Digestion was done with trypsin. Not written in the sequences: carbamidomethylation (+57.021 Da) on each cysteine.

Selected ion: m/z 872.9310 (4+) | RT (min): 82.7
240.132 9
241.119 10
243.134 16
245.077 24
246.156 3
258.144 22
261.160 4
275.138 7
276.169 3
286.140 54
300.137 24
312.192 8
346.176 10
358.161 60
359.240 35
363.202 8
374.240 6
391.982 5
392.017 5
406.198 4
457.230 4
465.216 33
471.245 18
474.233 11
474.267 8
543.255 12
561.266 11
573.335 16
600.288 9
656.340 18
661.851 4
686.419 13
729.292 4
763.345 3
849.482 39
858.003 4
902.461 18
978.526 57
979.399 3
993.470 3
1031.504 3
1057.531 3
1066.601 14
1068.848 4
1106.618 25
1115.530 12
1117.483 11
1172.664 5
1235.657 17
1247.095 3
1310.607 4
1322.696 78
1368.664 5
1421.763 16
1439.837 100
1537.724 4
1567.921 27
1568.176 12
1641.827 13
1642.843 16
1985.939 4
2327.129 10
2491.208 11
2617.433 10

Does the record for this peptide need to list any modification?
The answer is no.

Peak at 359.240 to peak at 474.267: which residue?
That is a gap of 115.027, so it matches aspartate (D) (residue mass 115.027).

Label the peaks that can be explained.
246.156  y(2) +AR
359.240  y(3) +L
474.267  y(4) +D
573.335  y(5) +V
686.419  y(6) +L
849.482  y(7) +Y
978.526  y(8) +E
1106.618  y(9) +K
1235.657  y(10) +E
1322.696  y(11) +S
661.851  y(11)²⁺
1421.763  y(12) +V
1985.939  y(17)
993.470  y(17)²⁺
1057.531  y(18)²⁺ +K
2491.208  y(21) +YVD
286.140  b(3) +DAV
1247.095  b(22)-H2O²⁺
258.144  a(3)
243.134  internal-EL
245.077  internal-DE
358.161  internal-IDE
406.198  internal-LEY
457.230  internal-VIDE
471.245  internal-IDEL

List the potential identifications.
{"DAVIDELLEYVDKDNDGYVSEKEYLVDLAR": "secure"}

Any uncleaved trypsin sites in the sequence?
2 skipped, after K13 and K22.